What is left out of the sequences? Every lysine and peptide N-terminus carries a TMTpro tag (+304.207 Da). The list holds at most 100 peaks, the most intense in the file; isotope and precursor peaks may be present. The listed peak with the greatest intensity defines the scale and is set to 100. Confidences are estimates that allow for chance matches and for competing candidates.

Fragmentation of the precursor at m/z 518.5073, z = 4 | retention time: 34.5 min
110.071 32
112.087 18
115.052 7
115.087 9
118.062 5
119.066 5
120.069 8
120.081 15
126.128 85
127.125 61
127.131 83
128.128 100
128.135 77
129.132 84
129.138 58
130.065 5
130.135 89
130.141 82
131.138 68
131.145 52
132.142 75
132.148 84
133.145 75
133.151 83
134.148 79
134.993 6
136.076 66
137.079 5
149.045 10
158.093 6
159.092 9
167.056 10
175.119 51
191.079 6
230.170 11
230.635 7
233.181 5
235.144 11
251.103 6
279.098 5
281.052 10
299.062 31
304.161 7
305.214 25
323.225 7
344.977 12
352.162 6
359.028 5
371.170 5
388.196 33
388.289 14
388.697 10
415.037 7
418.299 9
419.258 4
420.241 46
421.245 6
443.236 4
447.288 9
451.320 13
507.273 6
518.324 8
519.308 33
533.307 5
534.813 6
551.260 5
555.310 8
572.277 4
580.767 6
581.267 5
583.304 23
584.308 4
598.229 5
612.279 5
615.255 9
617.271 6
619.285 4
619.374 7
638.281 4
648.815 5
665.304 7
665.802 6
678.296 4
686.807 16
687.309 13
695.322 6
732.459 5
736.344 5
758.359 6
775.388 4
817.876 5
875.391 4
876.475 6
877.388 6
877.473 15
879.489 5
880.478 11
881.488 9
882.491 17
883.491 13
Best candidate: DYVPDRMDWERER
Confidence: very strong
Runners-up: -
PTMs: only the fixed ones
Mass error: +4.2 ppm
Matched intensity: 77%
Protein: YLP motif-containing protein 1 (YLPM1, P49750)
Location: 1388-1400
Observed mass: 2070.000 Da
Order not fixed by the main ion series: P4-D8, W9-E10
Ion assignments: 175.119 y(1), 304.161 y(2), 230.635 y(3)^2, 775.388 y(5), 388.196 y(5)^2, 695.322 y(10)^2, 551.260 y(12)^3, 420.241 b(1), 583.304 b(2), 648.815 b(8)^2, 158.093 y(1)-NH3, 443.236 y(3)-NH3, 572.277 y(4)-NH3, 758.359 y(5)-NH3, 580.767 y(8)-NH3^2, 638.281 y(9)-NH3^2, 686.807 y(10)-NH3^2, 736.344 y(11)-NH3^2, 817.876 y(12)-NH3^2, 555.310 a(2), 615.255 internal PDRMD, 112.087 Imm-R-NH3, 136.076 Imm-Y, 159.092 Imm-W, 305.214 intact tag, 126.128 tag reporter, 127.125 tag reporter, 127.131 tag reporter, 128.128 tag reporter, 128.135 tag reporter, 129.132 tag reporter, 129.138 tag reporter, 130.135 tag reporter, 130.141 tag reporter, 131.138 tag reporter, 131.145 tag reporter, 132.142 tag reporter, 132.148 tag reporter, 133.145 tag reporter, 133.151 tag reporter, 134.148 tag reporter, 137.079 Imm-Y 13C, 388.697 y(5)^2 13C, 421.245 b(1) 13C, 581.267 y(8)-NH3^2 13C, 584.308 b(2) 13C, 687.309 y(10)-NH3^2 13C

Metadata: The analysed material came from Homo sapiens. Sample conditions: strain: LNCaP; material: nuclear lysate. Proteolytic enzyme: trypsin. Mass spectrometer: Orbitrap Exploris 480. Fragmentation method: HCD.